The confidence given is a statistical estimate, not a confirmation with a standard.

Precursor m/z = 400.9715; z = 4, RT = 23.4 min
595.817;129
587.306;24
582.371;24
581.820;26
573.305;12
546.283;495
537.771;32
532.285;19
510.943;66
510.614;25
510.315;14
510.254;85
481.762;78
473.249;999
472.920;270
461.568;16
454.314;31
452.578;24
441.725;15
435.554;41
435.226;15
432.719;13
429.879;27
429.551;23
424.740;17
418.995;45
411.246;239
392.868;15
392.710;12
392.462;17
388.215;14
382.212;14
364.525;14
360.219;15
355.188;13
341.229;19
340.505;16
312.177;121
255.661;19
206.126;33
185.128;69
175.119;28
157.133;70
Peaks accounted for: y1 (175.119), y2 (312.177), y3 (411.246), y3^2+ (206.126), y4 (510.315), y4^2+ (255.661), y7^2+ (441.725), y8^2+ (510.254), y8^3+ (340.505), b3 (341.229), b4 (454.314), b5 (582.371), b6^2+ (360.219), b7^2+ (424.740), b8^2+ (481.762), b9^2+ (546.283), b9^3+ (364.525), b10^2+ (595.817), y7-H2O^2+ (432.719), b8-NH3^2+ (473.249), b9-NH3^2+ (537.771), b10-NH3^2+ (587.306), internal-AL-CO (157.133), internal-AL (185.128)
Likeliest peptide: RALLQHENEVVHR (prob. 0.99)
Mods: none; Theoretical neutral mass: 1599.8594 Da; Cleavages seen: 10 of 12; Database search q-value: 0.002; From protein: Pericentrin (Pcnt, P48725); Observed mass: 1599.857 Da

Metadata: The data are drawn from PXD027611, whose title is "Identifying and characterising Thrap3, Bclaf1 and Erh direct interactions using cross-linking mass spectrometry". The biological material was derived from Mus musculus. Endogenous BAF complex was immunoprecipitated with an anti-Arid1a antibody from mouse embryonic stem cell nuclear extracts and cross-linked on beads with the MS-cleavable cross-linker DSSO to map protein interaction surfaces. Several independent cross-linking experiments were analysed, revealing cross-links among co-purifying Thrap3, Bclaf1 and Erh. Experimental condition: strain: mouse embryonic stem cells; material: nuclear extract; treatment: DSSO cross-linking; extract: anti-ARID1A immunoprecipitation, high-pH reversed-phase fractionated. Digested with trypsin. Fragmentation by CID; spectra measured on Orbitrap Fusion Lumos.